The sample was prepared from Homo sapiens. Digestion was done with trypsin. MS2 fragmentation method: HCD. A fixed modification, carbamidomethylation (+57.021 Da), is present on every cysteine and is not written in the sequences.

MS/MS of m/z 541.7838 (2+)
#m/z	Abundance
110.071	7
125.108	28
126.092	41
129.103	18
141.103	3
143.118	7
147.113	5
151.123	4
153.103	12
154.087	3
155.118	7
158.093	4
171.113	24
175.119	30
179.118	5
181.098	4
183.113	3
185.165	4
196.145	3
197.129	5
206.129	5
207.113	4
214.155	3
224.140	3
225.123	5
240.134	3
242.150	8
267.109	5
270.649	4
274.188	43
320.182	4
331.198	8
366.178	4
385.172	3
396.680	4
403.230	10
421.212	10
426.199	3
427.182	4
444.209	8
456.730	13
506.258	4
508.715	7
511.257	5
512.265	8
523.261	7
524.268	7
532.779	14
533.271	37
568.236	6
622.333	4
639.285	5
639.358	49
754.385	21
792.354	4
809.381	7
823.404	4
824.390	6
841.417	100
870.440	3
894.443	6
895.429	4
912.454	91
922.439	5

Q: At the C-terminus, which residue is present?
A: R = arginine.

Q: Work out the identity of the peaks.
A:
m/z 175.119: y1+ +R
m/z 274.188: y2+ +V
m/z 403.230: y3+ +E
m/z 270.649: y4++ +H
m/z 639.358: y5+ +V
m/z 320.182: y5++
m/z 754.385: y6+ +D
m/z 841.417: y7+ +S
m/z 421.212: y7++
m/z 912.454: y8+ +A
m/z 456.730: y8++
m/z 171.113: b1+ +(+42.01)-K
m/z 242.150: b2+ +A
m/z 444.209: b4+ +SD
m/z 809.381: b7+ +VHE
m/z 158.093: y1-NH3+
m/z 523.261: y4-NH3+
m/z 622.333: y5-NH3+
m/z 823.404: y7-H2O+
m/z 824.390: y7-NH3+
m/z 894.443: y8-H2O+
m/z 895.429: y8-NH3+
m/z 224.140: b2-H2O+
m/z 225.123: b2-NH3+
m/z 426.199: b4-H2O+
m/z 427.182: b4-NH3+
m/z 792.354: b7-NH3+
m/z 396.680: b7-NH3++
m/z 143.118: a1+
m/z 214.155: a2+
m/z 532.779: precursor-H2O++
m/z 533.271: precursor-NH3++
m/z 267.109: int HE
m/z 366.178: int VHE
m/z 110.071: imm. H

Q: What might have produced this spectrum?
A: (+42.01)-KASDVHEVR, secure

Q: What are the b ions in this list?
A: b1, b2, b4 and b7.